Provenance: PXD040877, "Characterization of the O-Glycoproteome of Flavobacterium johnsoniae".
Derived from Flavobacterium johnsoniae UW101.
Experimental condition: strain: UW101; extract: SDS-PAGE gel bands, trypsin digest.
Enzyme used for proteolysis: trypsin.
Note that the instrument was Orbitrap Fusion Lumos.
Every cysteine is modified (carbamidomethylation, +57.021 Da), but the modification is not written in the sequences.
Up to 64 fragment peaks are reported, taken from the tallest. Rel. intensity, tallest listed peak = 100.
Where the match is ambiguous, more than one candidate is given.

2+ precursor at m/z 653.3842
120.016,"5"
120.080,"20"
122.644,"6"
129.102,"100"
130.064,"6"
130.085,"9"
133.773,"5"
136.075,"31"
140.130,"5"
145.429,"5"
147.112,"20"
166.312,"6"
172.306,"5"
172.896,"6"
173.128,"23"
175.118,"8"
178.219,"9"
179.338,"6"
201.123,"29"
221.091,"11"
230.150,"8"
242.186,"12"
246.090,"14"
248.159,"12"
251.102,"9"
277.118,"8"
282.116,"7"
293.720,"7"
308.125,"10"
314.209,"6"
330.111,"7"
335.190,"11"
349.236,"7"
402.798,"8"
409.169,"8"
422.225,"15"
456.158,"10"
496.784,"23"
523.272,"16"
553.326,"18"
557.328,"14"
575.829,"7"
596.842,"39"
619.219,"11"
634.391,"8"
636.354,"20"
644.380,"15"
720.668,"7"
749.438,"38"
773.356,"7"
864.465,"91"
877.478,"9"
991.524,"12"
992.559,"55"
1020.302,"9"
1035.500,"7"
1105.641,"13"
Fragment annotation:
| m/z | ion |
|---|---|
| 129.102 | y(1)-H2O |
| 130.085 | y(1)-NH3 |
| 147.112 | y(1) |
| 173.128 | a(2) |
| 201.123 | b(2) |
| 230.150 | y(2)-H2O |
| 242.186 | internal LK |
| 248.159 | y(2) |
| 314.209 | b(3) |
| 335.190 | y(3) |
| 422.225 | y(4) |
| 496.784 | y(9)++ |
| 523.272 | y(5) |
| 553.326 | y(10)++ |
| 557.328 | b(5) |
| 596.842 | y(11)++ |
| 636.354 | y(6) |
| 644.380 | prec-H2O++ |
| 749.438 | y(7) |
| 864.465 | y(8) |
| 992.559 | y(9) |
| 1105.641 | y(10) |
Plausible peptides:
- LSLKDLLTSSTK [99%]
Cleavages seen: 11 of 11
From protein: Magnesium transporter MgtE (Fjoh_0843, A5FLP3)
Protein positions: 186-197
Order taken from the database: none